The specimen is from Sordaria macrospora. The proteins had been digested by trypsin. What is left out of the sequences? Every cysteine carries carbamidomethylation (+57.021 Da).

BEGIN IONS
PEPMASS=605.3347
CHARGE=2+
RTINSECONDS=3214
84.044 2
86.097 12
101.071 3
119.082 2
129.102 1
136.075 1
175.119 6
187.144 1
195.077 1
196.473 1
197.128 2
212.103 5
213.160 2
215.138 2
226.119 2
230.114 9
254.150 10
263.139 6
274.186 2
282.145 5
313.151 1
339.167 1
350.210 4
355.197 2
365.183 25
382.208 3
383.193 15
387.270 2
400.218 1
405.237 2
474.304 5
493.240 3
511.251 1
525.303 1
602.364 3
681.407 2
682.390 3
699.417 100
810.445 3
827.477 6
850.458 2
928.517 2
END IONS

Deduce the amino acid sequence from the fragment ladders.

Precursor (2+) at m/z 605.3347: neutral mass 1208.655 Da.

y series | from C-terminus | start H2O + H+ (19.018):
y1 175.119: +156.101 = R
y2 274.186: +99.067 = V
y3 387.270: +113.084 = L/I
y4 474.304: +87.034 = S
y5 602.364: +128.060 = Q
y6 699.417: +97.053 = P
y7 827.477: +128.060 = Q
y8 928.517: +101.040 = T
Final y -> MH+: 281.15 = a stretch that the mass alone does not identify

Starting from a proton (1.007), the b series reads from the N-terminus:
b? 282.145: +281.138 = a stretch that the mass alone does not identify
b? 383.193: +101.048 = T
b? 511.251: +128.058 = Q

From these steps alone: <281.138>TQPQSLVR. Mass does not tell L from I, so L stands for either.

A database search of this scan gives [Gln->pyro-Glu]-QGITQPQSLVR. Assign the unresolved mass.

The gap of 281.138 is [Gln->pyro-Glu]-QGI, calculated 281.138.
The peptide's calculated mass is 1208.651 Da.

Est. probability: 99%
Assigned peaks: [(175.119, "y1 +R"), (274.186, "y2 +V"), (387.270, "y3 +L"), (474.304, "y4 +S"), (602.364, "y5 +Q"), (699.417, "y6 +P"), (350.210, "y6++"), (827.477, "y7 +Q"), (928.517, "y8 +T"), (282.145, "b3 +[Gln->pyro-Glu]-QGI"), (383.193, "b4 +T"), (511.251, "b5 +Q"), (681.407, "y6-H2O"), (682.390, "y6-NH3"), (810.445, "y7-NH3"), (405.237, "y7-H2O++"), (365.183, "b4-H2O"), (493.240, "b5-H2O"), (84.044, "a1"), (254.150, "a3"), (355.197, "a4"), (187.144, "internal IT-CO"), (197.128, "internal IT-H2O"), (212.103, "internal TQ-H2O"), (213.160, "internal LV"), (215.138, "internal IT"), (226.119, "internal QP"), (230.114, "internal TQ"), (313.151, "internal PQS"), (400.218, "internal GITQ"), (525.303, "internal PQSLV"), (86.097, "imm L/I"), (101.071, "imm Q")]